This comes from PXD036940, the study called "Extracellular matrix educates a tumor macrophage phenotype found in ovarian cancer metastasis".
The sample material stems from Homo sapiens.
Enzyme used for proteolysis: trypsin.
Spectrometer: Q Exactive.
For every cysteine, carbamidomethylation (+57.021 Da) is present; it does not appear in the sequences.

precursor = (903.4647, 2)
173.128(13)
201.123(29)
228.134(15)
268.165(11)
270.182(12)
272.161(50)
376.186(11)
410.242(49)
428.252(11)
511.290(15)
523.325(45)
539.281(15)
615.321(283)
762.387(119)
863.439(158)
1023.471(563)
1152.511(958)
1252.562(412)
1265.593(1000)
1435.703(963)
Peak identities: 615.32 (y6), 762.39 (y7), 863.44 (y8), 1023.47 (y9), 1152.51 (y10), 1265.59 (y11), 1435.70 (y13), 201.12 (b2), 272.16 (b3), 428.25 (b5), 410.24 (b5-H2O), 523.33 (b6-H2O), 173.13 (a2), 228.13 (int(AVG)), 270.18 (int(VGL))
ID: SIAVGLLECTFPNTGAR
Reliability: 99%
Modifications: only the fixed ones | Elemental formula: C78H128N22O25S | Mass error: +0.4 ppm | Share of listed intensity explained: 90% | Bonds covered: 10 of 16 | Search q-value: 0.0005 | Protein: Protein transport protein Sec23A (SEC23A, Q15436) | Specificity: one end was not made by the enzyme | Order not shown by the fragments: S1-I2, P12-R17